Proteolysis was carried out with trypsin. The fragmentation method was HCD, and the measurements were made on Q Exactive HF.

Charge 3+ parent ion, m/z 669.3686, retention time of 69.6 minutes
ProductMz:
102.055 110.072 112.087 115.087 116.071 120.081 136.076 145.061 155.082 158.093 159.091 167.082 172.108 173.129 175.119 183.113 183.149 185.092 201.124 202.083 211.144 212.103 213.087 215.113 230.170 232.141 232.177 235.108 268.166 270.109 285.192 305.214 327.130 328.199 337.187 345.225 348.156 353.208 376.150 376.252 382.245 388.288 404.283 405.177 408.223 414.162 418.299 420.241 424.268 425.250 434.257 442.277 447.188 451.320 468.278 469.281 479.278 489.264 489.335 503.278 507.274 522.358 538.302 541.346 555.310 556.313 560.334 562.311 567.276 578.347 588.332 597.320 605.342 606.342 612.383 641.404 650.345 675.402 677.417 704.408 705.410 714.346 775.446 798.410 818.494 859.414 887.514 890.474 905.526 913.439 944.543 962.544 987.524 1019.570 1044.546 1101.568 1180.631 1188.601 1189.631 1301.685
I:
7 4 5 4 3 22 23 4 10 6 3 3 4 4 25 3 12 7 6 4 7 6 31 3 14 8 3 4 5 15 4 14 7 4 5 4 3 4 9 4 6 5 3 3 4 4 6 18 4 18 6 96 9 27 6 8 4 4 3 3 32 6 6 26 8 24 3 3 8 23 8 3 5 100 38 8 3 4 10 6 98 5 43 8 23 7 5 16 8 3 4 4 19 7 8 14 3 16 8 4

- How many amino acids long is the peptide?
  It has 17 residues.

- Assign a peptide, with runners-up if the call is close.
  {"[+304.2071]-DSVVLSGGPDYAVPLGR": 0.99}

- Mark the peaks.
  112.087 [immonium R-NH3] | 136.076 [immonium Y] | 145.061 [int(SG)] | 155.082 [int(GP)] | 158.093 [y1-NH3] | 173.129 [int(LS-CO)] | 175.119 [y1] | 183.113 [int(LS-H2O)] | 183.149 [int(PL-CO)] | 185.092 [int(PD-CO)] | 201.124 [int(LS)] | 202.083 [int(SGG)] | 211.144 [int(PL)] | 212.103 [int(GGP)] | 213.087 [int(PD)] | 215.113 [y2-NH3] | 232.141 [y2] | 235.108 [int(YA)] | 268.166 [int(AVP)] | 270.109 [int(GPD)] | 305.214 [tag ion] | 327.130 [int(GGPD)] | 328.199 [y3-NH3] | 345.225 [y3] | 376.150 [int(PDY)] | 420.241 [b1] | 424.268 [y4-H2O] | 425.250 [y4-NH3] | 442.277 [y4] | 447.188 [int(PDYA)] | 479.278 [a2] | 489.264 [b2-H2O] | 507.274 [b2] | 541.346 [y5] | 578.347 [a3] | 588.332 [b3-H2O] | 606.342 [b3] | 612.383 [y6] | 677.417 [a4] | 705.410 [b4] | 775.446 [y7] | 818.494 [b5] | 887.514 [b6-H2O] | 890.474 [y8] | 905.526 [b6] | 944.543 [b7-H2O] | 962.544 [b7] | 987.524 [y9] | 1019.570 [b8] | 1044.546 [y10] | 1101.568 [y11] | 1188.601 [y12] | 1301.685 [y13]

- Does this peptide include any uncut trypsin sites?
  The peptide contains none.

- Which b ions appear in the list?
  b1, b2, b3, b4, b5, b6, b7 and b8.

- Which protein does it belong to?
  Peroxidase 12 (PER12, Q96520), residues 150 to 166; number of other genes with the same peptide: 3.